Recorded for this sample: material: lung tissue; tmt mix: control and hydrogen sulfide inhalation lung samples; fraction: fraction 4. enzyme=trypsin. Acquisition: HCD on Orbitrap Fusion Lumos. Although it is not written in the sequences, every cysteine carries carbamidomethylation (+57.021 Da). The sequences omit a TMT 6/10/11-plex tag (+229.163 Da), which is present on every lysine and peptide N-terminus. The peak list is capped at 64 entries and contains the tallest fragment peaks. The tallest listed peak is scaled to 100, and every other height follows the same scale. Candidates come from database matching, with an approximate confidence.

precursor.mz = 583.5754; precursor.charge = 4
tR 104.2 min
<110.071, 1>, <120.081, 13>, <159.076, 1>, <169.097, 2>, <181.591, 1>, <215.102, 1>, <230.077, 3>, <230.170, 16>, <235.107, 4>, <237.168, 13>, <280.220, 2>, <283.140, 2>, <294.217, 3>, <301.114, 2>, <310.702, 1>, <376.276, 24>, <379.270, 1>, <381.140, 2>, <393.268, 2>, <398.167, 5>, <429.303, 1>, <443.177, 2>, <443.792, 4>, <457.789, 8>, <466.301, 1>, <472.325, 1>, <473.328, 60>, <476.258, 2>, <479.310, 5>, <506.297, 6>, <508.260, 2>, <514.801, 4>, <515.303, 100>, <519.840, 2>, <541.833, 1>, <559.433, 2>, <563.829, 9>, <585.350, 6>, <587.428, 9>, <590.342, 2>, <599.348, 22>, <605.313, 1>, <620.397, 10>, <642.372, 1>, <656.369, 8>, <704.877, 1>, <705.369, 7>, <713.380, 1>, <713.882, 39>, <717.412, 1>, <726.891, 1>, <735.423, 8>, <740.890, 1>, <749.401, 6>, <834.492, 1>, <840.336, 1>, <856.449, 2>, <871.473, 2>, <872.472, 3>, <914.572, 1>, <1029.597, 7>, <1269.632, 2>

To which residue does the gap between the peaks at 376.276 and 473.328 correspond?
The match is proline (P): gap 97.052, residue mass 97.053.

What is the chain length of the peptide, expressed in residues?
A total of 15 residues.

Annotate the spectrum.
376.276 -> y(1), 473.328 -> y(2), 237.168 -> y(2)²⁺, 620.397 -> y(3), 310.702 -> y(3)²⁺, 735.423 -> y(4), 834.492 -> y(5), 587.428 -> b(1), 294.217 -> b(1)²⁺, 393.268 -> b(3)²⁺, 914.572 -> b(4), 457.789 -> b(4)²⁺, 1029.597 -> b(5), 515.303 -> b(5)²⁺, 563.829 -> b(6)²⁺, 599.348 -> b(7)²⁺, 656.369 -> b(8)²⁺, 713.882 -> b(9)²⁺, 749.401 -> b(10)²⁺, 856.449 -> b(12)²⁺, 717.412 -> y(4)-H2O, 506.297 -> b(5)-H2O²⁺, 590.342 -> b(7)-H2O²⁺, 704.877 -> b(9)-H2O²⁺, 705.369 -> b(9)-NH3²⁺, 740.890 -> b(10)-NH3²⁺, 559.433 -> a(1), 169.097 -> int PA, 215.102 -> int VD, 230.077 -> int ND, 283.140 -> int PAN, 301.114 -> int AND, 398.167 -> int DPAN, 443.177 -> int PTED, 120.081 -> Imm-F, 230.170 -> cleaved tag

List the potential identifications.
{"KPTEDPANDAVDFPK": "99%"}

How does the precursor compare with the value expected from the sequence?
m/z (calc) = 583.5754; error = -0.1 ppm.

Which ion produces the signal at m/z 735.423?
m/z 735.423 is assigned as y(4), that is, the last 4 residues (DFPK), charge 1+.

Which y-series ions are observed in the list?
y1, y2, y3, y4 and y5.

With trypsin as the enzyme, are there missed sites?
No missed sites.